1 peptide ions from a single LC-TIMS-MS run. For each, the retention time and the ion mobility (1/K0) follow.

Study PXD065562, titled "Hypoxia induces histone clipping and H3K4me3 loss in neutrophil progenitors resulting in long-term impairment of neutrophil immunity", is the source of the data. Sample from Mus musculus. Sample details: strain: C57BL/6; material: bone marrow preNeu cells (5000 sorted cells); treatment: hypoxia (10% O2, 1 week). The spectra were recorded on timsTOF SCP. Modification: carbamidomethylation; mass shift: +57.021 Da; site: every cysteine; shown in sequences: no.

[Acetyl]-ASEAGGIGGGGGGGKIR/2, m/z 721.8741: 14.3 min, 1/K0 1.117